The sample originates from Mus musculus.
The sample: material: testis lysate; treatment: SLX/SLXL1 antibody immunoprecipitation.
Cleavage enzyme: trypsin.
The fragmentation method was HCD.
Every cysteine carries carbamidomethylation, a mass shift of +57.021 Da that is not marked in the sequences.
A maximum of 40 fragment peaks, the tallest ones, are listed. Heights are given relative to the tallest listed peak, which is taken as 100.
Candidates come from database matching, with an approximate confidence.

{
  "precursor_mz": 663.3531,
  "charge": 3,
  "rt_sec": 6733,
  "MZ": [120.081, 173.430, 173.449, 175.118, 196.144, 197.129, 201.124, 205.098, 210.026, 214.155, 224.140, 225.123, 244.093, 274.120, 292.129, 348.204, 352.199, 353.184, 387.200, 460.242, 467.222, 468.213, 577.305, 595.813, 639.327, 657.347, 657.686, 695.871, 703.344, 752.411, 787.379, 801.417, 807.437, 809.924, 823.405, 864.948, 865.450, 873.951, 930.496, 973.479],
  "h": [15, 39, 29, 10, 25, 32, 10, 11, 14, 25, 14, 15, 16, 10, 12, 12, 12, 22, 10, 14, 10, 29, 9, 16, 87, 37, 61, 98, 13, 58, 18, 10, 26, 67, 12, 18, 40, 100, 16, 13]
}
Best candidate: QLQDILSSLSVQEESRR (prob. 99%)
PTMs: none | Formula: C82H142N26O31 | Monoisotopic mass: 1987.0334 Da | Error: +2.0 ppm | Bond coverage: 8 of 16 | Neutral mass: 1987.037 Da | Order not fixed by the main ion series: S8-R16
Labelled peaks:
mz,ion
175.118,y1 +R
595.813,y10++
639.327,y11++ +S
695.871,y12++ +L
752.411,y13++ +I
809.924,y14++ +D
873.951,y15++ +Q
930.496,y16++ +L
787.379,y6-NH3
973.479,y8-NH3
801.417,y14-NH3++
864.948,y15-H2O++
865.450,y15-NH3++
224.140,b2-H2O
225.123,b2-NH3
352.199,b3-H2O
353.184,b3-NH3
467.222,b4-H2O
468.213,b4-NH3
214.155,a2
657.347,prec-H2O+++
201.124,int(LS)
244.093,int(QD)
657.686,prec-H2O+++ 13C